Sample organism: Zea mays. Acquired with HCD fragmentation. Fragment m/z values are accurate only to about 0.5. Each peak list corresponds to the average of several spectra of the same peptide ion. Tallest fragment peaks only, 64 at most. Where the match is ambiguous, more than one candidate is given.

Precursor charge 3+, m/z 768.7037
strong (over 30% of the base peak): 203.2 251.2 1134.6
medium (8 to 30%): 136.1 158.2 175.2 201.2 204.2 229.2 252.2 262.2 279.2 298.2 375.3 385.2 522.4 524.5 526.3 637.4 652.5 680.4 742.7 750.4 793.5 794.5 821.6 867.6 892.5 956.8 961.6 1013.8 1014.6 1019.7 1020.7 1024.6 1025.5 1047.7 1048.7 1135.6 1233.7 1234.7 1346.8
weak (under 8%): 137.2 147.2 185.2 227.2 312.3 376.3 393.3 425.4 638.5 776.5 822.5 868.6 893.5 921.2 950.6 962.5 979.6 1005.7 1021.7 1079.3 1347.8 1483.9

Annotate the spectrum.
147.2: y1, 262.2: y2, 375.3: y3, 522.4: y4, 637.4: y5, 750.4: y6, 821.6: y7, 950.6: y8, 1047.7: y9, 524.5: y9 2+, 1134.6: y10, 1233.7: y11, 1346.8: y12, 1483.9: y13, 921.2: y16 2+, 1013.8: y18 2+, 1079.3: y19 2+, 279.2: b2, 393.3: b3, 251.2: a2, 742.7: y13 2+ or b13 2+, 956.8: y17 2+ or b17-H2O 2+, 638.5: y5 isotope, 822.5: y7 isotope, 1048.7: y9 isotope, 1135.6: y10 isotope, 1234.7: y11 isotope, 1347.8: y12 isotope

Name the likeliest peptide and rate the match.
FMNADNQHLVSPEAIDFLDK (confidence 99%)

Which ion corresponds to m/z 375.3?
Identity of m/z 375.3: y3 - the last 3 residues (LDK), charge 1+.